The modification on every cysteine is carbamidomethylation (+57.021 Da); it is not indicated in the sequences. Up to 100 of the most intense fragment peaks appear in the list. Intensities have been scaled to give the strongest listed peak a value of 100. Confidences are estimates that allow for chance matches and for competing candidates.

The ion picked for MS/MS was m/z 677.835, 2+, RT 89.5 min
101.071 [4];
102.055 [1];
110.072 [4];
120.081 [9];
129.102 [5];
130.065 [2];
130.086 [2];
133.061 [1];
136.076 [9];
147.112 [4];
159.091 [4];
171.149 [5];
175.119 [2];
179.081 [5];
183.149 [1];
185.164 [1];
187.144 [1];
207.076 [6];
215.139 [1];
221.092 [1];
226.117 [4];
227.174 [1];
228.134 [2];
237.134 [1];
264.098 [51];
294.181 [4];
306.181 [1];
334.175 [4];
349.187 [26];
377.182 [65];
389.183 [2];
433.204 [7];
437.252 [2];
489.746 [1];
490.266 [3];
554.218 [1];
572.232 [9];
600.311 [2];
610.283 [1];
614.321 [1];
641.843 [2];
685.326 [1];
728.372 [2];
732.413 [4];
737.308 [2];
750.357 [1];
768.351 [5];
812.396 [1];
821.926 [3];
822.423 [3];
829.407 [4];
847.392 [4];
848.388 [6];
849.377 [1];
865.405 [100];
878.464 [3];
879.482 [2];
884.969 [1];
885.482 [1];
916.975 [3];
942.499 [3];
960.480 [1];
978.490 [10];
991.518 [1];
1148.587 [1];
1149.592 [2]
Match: (+43.01)-YGLIPGTSNDFK [almost certain]
Modified residues: carbamylation on the N-terminus | Share of listed intensity explained: 77% | Taxon: Homo sapiens | Precursor neutral mass: 1353.655 Da
Assignments: 120.081 -> immonium F; 129.102 -> y1-H2O; 130.086 -> y1-NH3; 136.076 -> immonium Y; 147.112 -> y1; 179.081 -> a1; 207.076 -> b1; 227.174 -> internal-LI; 264.098 -> b2; 294.181 -> y2; 349.187 -> a3; 377.182 -> b3; 433.204 -> y8++; 489.746 -> y9++; 490.266 -> b4; 572.232 -> internal-PGTSND; 610.283 -> y5; 768.351 -> y7; 847.392 -> y8-H2O; 865.405 -> y8; 960.480 -> y9-H2O; 978.490 -> y9; 1148.587 -> y11; 1149.592 -> y11 13C

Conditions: The sample was obtained from Homo sapiens. Experimental condition: strain: U2OS; treatment: hydroxyurea; time: 2 h; extract: His10-SUMO-2 conjugate purification (denaturing). Enzyme: trypsin. Fragmentation was done with HCD.